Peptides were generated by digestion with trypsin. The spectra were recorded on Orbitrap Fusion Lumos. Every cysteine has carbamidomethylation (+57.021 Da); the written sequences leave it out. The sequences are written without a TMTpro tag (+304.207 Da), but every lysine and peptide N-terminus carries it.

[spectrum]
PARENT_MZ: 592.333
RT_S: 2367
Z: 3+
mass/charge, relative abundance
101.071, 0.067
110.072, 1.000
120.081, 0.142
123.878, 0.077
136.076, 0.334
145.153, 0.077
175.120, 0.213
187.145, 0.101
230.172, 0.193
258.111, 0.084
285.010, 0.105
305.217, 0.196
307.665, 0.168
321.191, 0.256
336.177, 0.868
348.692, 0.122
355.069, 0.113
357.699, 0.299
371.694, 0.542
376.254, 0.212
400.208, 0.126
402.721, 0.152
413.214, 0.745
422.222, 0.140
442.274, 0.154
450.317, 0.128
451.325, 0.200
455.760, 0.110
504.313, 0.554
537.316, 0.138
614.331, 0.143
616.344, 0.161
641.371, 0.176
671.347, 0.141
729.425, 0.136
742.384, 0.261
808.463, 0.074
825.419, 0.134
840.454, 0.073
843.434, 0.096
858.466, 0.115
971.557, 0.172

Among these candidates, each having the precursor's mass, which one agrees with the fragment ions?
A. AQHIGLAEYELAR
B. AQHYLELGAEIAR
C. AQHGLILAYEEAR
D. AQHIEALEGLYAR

(B)
Match counts for b and y ions: 5 for A, 10 for B, 5 for C and 5 for D.

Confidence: 99%
Annotation: 101.071 is imm(Q) | 110.072 is imm(H) | 136.076 is imm(Y) | 175.120 is y1 | 258.111 is int GAE | 305.217 is whole tag | 321.191 is b3(2+) | 376.254 is b1 | 402.721 is b4(2+) | 504.313 is b2 | 616.344 is y6 | 641.371 is b3 | 729.425 is y7 | 840.454 is y8-H2O | 858.466 is y8 | 971.557 is y9